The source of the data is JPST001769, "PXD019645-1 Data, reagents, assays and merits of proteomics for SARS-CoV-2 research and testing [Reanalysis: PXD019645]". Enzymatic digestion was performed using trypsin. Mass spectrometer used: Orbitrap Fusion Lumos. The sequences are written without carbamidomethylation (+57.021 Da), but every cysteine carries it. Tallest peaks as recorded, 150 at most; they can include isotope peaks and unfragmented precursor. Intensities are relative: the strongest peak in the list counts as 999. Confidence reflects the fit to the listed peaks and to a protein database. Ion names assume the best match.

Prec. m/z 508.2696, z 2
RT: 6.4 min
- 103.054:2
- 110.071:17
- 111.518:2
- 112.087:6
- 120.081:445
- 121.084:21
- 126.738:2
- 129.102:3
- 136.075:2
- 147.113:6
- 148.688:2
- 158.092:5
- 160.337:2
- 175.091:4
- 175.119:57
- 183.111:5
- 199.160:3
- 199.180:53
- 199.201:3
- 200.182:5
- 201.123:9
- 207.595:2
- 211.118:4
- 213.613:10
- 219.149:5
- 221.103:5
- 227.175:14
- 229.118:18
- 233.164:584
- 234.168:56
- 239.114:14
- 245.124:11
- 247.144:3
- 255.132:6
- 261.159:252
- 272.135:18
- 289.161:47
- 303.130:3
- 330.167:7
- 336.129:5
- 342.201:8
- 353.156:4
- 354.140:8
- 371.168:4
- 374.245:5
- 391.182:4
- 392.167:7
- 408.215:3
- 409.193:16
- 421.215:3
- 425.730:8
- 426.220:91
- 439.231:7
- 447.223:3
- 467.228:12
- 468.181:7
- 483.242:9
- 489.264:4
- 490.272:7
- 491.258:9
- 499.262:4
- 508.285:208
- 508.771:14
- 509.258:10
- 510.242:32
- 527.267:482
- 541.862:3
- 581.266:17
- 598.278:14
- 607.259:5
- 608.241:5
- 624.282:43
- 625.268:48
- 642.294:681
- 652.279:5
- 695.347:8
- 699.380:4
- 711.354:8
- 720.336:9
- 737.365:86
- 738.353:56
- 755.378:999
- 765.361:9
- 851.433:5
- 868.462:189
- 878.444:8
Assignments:
mz,ion
755.38,y6
642.29,y5
233.16,a2
527.27,y4
120.08,immonium F
261.16,b2
868.46,y7
426.22,y3
737.37,y6-H2O
175.12,y1
738.35,y6-NH3
234.17,a2 13C
199.18,LI-CO internal
625.27,y5-NH3
289.16,y2
624.28,y5-H2O
510.24,y4-NH3
121.08,immonium F 13C
272.14,y2-NH3
229.12,ID internal
110.07,immonium H
409.19,y3-NH3
227.18,LI internal
239.11,TH internal
509.26,y4-H2O
201.12,ID-CO internal
342.20,LID internal
354.14,DTH internal
425.73,y7-H2O 2+
330.17,IDT internal
468.18,DTHN internal
255.13,y4-H2O 2+
112.09,immonium R-NH3
158.09,y1-NH3
200.18,LI-CO internal 13C
336.13,DTH-H2O internal
851.43,y7-NH3
374.25,b3
221.10,TH-H2O internal
499.26,p-H2O 2+
353.16,THN internal
211.12,TH-CO internal
421.22,b7 2+
ID: FLIDTHNR
ID confidence: 99%
Bonds covered: 7 of 7 | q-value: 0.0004 | Precursor neutral mass: 1014.525 Da | Order not shown by the fragments: none